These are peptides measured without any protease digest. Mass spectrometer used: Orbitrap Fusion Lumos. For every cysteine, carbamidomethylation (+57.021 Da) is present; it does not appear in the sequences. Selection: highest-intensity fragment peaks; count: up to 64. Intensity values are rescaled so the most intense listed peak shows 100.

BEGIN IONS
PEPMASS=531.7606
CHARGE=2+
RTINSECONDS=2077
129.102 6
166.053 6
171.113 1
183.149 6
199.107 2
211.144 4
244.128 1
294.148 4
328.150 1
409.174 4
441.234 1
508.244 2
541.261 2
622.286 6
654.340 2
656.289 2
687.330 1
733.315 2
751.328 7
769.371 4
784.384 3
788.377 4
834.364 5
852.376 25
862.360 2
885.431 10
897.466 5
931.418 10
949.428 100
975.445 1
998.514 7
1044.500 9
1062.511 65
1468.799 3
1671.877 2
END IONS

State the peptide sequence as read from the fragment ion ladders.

The 2+ precursor at m/z 531.7606 corresponds to a neutral mass of 1061.507 Da.

Here is the y series, read from the C-terminus and starting from water plus a proton (19.018):
y1 166.053: +147.035 = M(+15.99)
y2 294.148: +128.095 = K
y3 409.174: +115.026 = D
y4 508.244: +99.070 = V
y5 622.286: +114.042 = N
y6 751.328: +129.042 = E
y7 852.376: +101.048 = T
y8 949.428: +97.052 = P
Intact peptide (MH+) less the final y ion: 113.09 = L/I

The b ladder begins at 1.007 (a proton) and is read from the N-terminus:
b2 211.144: +210.137 = maybe L/I + P; order not shown
b4 441.234: +230.090 = maybe E + T, or M + V; order not shown
b6 654.340: +213.106 = maybe G + R, or N + V; order not shown
b7 769.371: +115.031 = D
b8 897.466: +128.095 = K
Delta mass, final b ion to full peptide (MH+ minus water): 147.04 = M(+15.99)

Match = LPTENVDKM(ox), mass (calc.) = 1061.506 Da. The steps do not tell L from I, so the letters chosen there are not shown by the ladders.

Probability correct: 99%
Fragment annotation: 949.428 y8, 1062.511 p, 852.376 y7, 931.418 y8-H2O, 885.431 y8-CH4SO, 751.328 y6, 166.053 y1, 622.286 y5, 183.149 a2, 834.364 y7-H2O, 897.466 b8, 211.144 b2, 409.174 y3, 769.371 b7, 294.148 y2, 788.377 y7-CH4SO, 508.244 y4, 199.107 PT internal, 656.289 PTENVD internal, 541.261 PTENV internal, 733.315 y6-H2O, 654.340 b6, 687.330 y6-CH4SO, 171.113 PT-CO internal, 441.234 b4, 244.128 DK internal, 328.150 PTE internal